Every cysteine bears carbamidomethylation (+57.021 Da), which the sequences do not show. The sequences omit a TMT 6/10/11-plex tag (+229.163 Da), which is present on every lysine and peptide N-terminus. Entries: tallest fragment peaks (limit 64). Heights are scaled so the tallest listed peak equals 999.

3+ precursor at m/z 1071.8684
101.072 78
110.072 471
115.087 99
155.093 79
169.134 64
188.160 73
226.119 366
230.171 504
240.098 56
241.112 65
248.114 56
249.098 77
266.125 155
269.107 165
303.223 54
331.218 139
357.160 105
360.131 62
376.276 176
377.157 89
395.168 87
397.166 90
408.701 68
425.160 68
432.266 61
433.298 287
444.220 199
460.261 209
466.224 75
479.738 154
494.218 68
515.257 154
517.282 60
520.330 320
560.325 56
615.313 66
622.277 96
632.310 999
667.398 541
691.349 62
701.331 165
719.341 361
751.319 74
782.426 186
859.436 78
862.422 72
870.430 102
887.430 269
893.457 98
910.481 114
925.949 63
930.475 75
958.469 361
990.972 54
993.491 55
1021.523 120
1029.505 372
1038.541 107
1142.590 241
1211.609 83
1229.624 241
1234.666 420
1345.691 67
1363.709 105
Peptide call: TEGDSPAAALSPQMHQEPVQQDFSGK
Match confidence: 0.99
Elemental formula: C132[13C]8H219N35[15N]2O47S
Calculated mass: 3212.5814 Da
Matched intensity: 84%
Protein match: Ankyrin-2 (Ank2, Q8C8R3)
Location: 3682-3707
Taxon: Mus musculus
Neutral mass: 3212.583 Da
Residues the ladder does not order: P6-A7, P12-Q16, P18-V19
Assigned peaks:
| m/z | ion |
|---|---|
| 101.07 | imm(Q) |
| 110.07 | imm(H) |
| 226.12 | int. PQ |
| 230.17 | intact tag |
| 241.11 | int. MH-CO |
| 266.13 | int. HQ |
| 269.11 | int. MH |
| 303.22 | a1+ |
| 331.22 | b1+ |
| 357.16 | int. PQM |
| 376.28 | y1+ |
| 377.16 | int. HQE-H2O |
| 395.17 | int. HQE |
| 397.17 | int. QMH |
| 432.27 | a2+ |
| 433.30 | y2+ |
| 460.26 | b2+ |
| 494.22 | int. PQMH |
| 517.28 | b3+ |
| 520.33 | y3+ |
| 622.28 | int. PQMHQ |
| 632.31 | b4+ |
| 667.40 | y4+ |
| 691.35 | a5+ |
| 701.33 | b5-H2O+ |
| 719.34 | b5+ |
| 751.32 | int. PQMHQE |
| 782.43 | y5+ |
| 859.44 | a7+ |
| 887.43 | b7+ |
| 893.46 | y6-NH3+ |
| 910.48 | y6+ |
| 925.95 | b16++ |
| 930.48 | a8+ |
| 958.47 | b8+ |
| 1021.52 | y7-NH3+ |
| 1029.51 | b9+ |
| 1038.54 | y7+ |
| 1142.59 | b10+ |
| 1211.61 | b11-H2O+ |
| 1229.62 | b11+ |
| 1234.67 | y9+ |
| 1345.69 | y10-H2O+ |
| 1363.71 | y10+ |

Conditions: Sample: Mus musculus. The sample: strain: C57BL/6 background; material: tibialis anterior muscle; health: mixed: healthy and Duchenne muscular dystrophy models; multiplexed genotypes: wild type, mdx, mdx52 (3 mice each); fraction: IEF fraction 29. Proteins were proteolysed with trypsin. Spectra from Q Exactive, fragmentation method HCD.